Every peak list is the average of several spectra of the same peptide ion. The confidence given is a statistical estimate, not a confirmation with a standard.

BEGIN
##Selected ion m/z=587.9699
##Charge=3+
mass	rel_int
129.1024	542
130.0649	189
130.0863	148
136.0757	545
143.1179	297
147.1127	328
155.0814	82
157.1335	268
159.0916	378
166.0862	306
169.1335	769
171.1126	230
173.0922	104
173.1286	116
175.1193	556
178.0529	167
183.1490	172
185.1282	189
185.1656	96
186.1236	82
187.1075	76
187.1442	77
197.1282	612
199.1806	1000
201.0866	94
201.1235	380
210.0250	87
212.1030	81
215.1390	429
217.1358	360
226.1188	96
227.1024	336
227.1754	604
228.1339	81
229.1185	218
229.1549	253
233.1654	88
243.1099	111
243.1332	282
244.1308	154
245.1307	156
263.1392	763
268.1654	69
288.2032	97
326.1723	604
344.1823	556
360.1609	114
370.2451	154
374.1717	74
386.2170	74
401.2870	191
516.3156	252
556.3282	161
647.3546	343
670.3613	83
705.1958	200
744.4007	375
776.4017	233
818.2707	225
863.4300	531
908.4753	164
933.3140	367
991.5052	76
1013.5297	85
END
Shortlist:
1) KGIAWNTQSEMDLLR (secure, 99%)
Molecular formula: C76H124N22O24S
Calculated mass: 1760.8880 Da
Intensity explained: 18%
Order taken from the database: K1-G2, I3-A4, T7-Q8
Marked peaks:
175.1193,y1
288.2032,y2
401.2870,y3
516.3156,y4
647.3546,y5
776.4017,y6
863.4300,y7
186.1236,b2
370.2451,b4
556.3282,b5
670.3613,b6
159.0916,imm(W)

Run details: The sample is from Escherichia coli. The technique used to fragment the peptides was HCD.